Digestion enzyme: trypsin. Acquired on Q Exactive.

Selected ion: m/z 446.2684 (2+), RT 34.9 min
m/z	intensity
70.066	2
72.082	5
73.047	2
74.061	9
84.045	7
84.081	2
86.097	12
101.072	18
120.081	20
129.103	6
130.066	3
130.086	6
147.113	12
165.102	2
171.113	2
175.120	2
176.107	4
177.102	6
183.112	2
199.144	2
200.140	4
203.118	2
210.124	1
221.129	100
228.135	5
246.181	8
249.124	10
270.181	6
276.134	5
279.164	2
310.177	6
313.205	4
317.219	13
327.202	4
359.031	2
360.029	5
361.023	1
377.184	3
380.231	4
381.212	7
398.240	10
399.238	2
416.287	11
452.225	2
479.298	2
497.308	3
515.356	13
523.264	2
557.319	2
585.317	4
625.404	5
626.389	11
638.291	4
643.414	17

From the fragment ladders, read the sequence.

Precursor at m/z 446.2684 and 2+, hence neutral mass 890.522 Da.

y series, read from the C-terminus, starting from water plus a proton (19.018):
y1 147.113: +128.095 = K
y2 246.181: +99.068 = V
y3 317.219: +71.038 = A
y4 416.287: +99.068 = V
y5 515.356: +99.069 = V
y6 643.414: +128.058 = Q
The whole peptide (MH+) lies 248.12 above the last y ion, matching a gap (could be F + T, in either order)

The b series goes from the N-terminus, and its starting value is a proton (1.007):
b2 249.124: +248.117 = a gap (could be F + T, in either order)
b3 377.184: +128.060 = Q

Combined: (248.117 Da)QVVAVK. These steps give only the mass of each gap.

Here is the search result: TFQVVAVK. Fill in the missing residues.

TF accounts for the 248.117 gap (calc. 248.116).
Calculated mass 890.523 Da; observed 890.522 Da.

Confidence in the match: secure
Fragment ions: 147.113: y1; 246.181: y2; 317.219: y3; 416.287: y4; 515.356: y5; 643.414: y6; 249.124: b2; 377.184: b3; 129.103: y1-H2O; 130.086: y1-NH3; 626.389: y6-NH3; 74.061: a1; 221.129: a2; 171.113: internal-VA; 199.144: internal-VV; 200.140: internal-QV-CO; 228.135: internal-QV; 270.181: internal-VVA; 276.134: internal-FQ; 327.202: internal-QVV; 398.240: internal-QVVA; 72.082: immonium V; 84.045: immonium Q-NH3; 84.081: immonium K-NH3; 101.072: immonium Q; 120.081: immonium F